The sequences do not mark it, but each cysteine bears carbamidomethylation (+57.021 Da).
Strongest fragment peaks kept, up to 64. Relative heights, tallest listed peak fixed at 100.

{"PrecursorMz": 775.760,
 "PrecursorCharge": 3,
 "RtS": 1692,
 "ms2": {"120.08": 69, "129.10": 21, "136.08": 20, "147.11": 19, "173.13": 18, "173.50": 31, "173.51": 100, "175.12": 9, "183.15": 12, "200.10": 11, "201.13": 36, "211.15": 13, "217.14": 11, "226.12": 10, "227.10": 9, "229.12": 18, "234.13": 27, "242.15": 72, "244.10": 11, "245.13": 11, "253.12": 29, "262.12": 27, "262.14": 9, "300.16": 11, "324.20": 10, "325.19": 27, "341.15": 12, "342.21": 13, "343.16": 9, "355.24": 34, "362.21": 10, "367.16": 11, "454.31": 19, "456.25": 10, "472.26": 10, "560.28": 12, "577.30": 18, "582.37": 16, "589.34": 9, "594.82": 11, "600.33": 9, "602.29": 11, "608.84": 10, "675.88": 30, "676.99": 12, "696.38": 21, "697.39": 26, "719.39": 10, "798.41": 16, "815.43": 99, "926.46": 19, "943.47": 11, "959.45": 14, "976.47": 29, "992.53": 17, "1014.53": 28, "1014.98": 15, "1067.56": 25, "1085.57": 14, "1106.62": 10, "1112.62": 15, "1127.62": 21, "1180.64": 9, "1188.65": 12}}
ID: IQIVGADPFGSILAQPENLNKT
Conf.: 99%
Molecular formula: C104H169N27O33
Share of listed intensity explained: 41%
Source protein: Cystathionine beta-synthase (CYS4, P32582)
Location: 215-236
Species: Saccharomyces cerevisiae
Observed mass: 2324.258 Da
Order not shown by the fragments: I1-Q2, G5-A6, P8-S11, A14-Q15, P16-E17, N18-L19, N20-T22
Ions assigned: y7 (815.43), b2 (242.15), imm F (120.08), b3 (355.24), y9 (1014.53), b7 (697.39), b11-H2O (1067.56), int(PENLNK) (696.38), y10 (1127.62), b4 (454.31), y8-NH3 (926.46), y7-NH3 (798.41), b6 (582.37), b11 (1085.57), int(PEN) (341.15), int(GAD) (244.10), y3 (362.21), y5 (589.34), int(VGAD) (343.16), b12-H2O (1180.64)

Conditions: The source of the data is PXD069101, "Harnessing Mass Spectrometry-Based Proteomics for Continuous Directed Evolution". Organism of origin: Saccharomyces cerevisiae. Experimental condition: method: nano C18 LC, Orbitrap Fusion DDA, label-free. Digestion enzyme: trypsin. Tandem mass spectra were obtained by HCD.